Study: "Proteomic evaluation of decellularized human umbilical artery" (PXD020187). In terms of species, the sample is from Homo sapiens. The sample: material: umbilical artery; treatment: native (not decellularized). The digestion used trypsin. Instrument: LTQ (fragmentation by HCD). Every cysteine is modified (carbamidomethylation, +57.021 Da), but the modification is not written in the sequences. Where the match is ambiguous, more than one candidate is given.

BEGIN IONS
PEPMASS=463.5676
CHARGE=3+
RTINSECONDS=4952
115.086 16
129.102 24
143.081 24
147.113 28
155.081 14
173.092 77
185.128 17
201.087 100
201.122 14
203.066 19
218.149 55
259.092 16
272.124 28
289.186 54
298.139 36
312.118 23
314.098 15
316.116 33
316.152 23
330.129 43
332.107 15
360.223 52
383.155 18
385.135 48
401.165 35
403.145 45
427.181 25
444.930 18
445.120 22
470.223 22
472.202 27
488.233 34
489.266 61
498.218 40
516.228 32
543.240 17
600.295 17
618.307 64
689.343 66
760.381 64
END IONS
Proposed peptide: AEDSLLAAEEAAAK
Match probability: 0.99
Chemical formula: C58H97N15O24 | Share of listed intensity explained: 88% | Bonds covered: 12 of 13 | Protein match: Isoform 6 of Tropomyosin alpha-1 chain (TPM1, P09493-6) | Observed mass: 1387.681 Da
Peaks accounted for: 201.09: b2 | 173.09: a2 | 689.34: y7 | 618.31: y6 | 760.38: y8 | 489.27: y5 | 218.15: y2 | 289.19: y3 | 360.22: y4 | 385.14: b4-H2O | 403.15: b4 | 330.13: int AEE | 498.22: b5-H2O | 298.14: int DSL-H2O | 401.17: int AAEE | 488.23: a5 | 316.12: b3 | 516.23: b5 | 147.11: y1 | 272.12: int AAE | 143.08: int AA | 129.10: y1-H2O | 316.15: int DSL | 312.12: int AEE-H2O | 203.07: int DS | 600.30: y6-H2O | 185.13: int LA | 115.09: int AA-CO | 259.09: int EE | 314.10: int EDS-H2O | 332.11: int EDS | 201.12: y2-NH3